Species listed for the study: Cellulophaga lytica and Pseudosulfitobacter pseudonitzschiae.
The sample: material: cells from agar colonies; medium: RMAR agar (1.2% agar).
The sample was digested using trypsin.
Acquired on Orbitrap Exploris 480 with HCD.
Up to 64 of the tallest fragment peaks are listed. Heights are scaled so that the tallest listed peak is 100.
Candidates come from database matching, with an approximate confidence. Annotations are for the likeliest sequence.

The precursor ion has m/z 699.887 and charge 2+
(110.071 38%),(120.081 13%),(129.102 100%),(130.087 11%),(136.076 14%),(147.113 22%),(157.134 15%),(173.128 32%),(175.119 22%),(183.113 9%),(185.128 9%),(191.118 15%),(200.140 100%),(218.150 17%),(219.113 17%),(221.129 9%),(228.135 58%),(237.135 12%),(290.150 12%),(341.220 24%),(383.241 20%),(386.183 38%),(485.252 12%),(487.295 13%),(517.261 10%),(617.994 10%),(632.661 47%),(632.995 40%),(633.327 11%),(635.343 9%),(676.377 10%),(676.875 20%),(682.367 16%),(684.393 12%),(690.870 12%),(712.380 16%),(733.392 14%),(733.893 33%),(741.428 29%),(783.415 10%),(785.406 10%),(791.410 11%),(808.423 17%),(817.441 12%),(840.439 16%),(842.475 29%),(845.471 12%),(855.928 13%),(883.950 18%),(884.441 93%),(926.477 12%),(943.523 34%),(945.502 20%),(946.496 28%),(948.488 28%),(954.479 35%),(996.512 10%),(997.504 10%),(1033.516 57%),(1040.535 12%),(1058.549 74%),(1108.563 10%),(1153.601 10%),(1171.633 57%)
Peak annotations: imm(H) 110.071, y1-H2O 129.102, y1-NH3 130.087, y1 147.113, a2 200.140, b2 228.135, b3 341.220, y3 383.241, y7 741.428, y8 842.475, y9 943.523, y10-H2O 1040.535, y10 1058.549, y11 1171.633
Ranking:
  NLLDTTGTSIHVK	0.99
PTMs: none
Explained intensity: 39%
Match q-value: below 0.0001
Measured neutral mass: 1397.759 Da
Stretches of unproven order: N1-L2, G7-I10, H11-V12
Probably co-isolated: TFHVGGIAGNISEDNKLEAK, charge 3, m/z 700.70; its peaks: y2 218.150, b3 386.183, b4 485.252, b7 712.380, b8 783.415, y7 817.441, b9 840.439, b10 954.479, y9 1033.516